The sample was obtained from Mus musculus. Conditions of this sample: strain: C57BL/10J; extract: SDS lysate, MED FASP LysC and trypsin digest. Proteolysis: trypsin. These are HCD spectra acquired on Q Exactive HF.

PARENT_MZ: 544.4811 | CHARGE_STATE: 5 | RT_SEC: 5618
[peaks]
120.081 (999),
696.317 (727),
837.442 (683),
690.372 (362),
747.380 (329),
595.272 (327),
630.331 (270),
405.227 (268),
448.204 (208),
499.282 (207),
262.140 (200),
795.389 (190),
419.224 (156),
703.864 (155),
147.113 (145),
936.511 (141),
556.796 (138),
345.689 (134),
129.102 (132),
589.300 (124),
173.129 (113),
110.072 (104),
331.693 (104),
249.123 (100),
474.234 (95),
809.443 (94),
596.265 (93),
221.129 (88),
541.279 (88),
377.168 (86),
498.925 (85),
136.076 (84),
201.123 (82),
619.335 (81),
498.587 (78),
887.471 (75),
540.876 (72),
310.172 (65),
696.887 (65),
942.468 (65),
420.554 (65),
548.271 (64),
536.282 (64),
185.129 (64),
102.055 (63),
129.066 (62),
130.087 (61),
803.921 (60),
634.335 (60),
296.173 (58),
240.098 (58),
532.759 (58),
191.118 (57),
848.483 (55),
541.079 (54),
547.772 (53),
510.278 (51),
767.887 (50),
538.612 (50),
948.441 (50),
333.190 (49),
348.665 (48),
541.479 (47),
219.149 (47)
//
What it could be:
- QQILHSEEFLSFFDHSTRIVER (0.90)
Calculated monoisotopic mass: 2717.3562 Da
Mass error: +4.8 ppm
Explained intensity: 38%
Backbone bonds with an ion: 6 of 21
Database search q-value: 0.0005
From protein: Cytoplasmic dynein 1 intermediate chain 2 (Dync1i2, O88487)
Organism: Mus musculus
Stretches of unproven order: Q1-F9, H15-R22
Peak annotations:
m/z 120.081: imm. F
m/z 747.380: y12 2+
m/z 630.331: y10 2+
m/z 499.282: y8 2+
m/z 795.389: b13-NH3 2+
m/z 703.864: y11 2+
m/z 556.796: y9 2+
m/z 110.072: imm. H
m/z 474.234: b8-H2O 2+
m/z 541.279: prec-NH3 5+ M+1
m/z 498.925: y12 3+ M+1
m/z 498.587: y12 3+
m/z 540.876: prec-H2O 5+
m/z 420.554: y10 3+
m/z 548.271: b9-H2O 2+ M+1
m/z 536.282: y13 3+
m/z 102.055: imm. E
m/z 803.921: y13 2+
m/z 240.098: b2-NH3
m/z 541.079: prec-NH3 5+
m/z 547.772: b9-H2O 2+
m/z 948.441: b8-NH3
m/z 333.190: y8 3+
m/z 541.479: prec-NH3 5+ M+2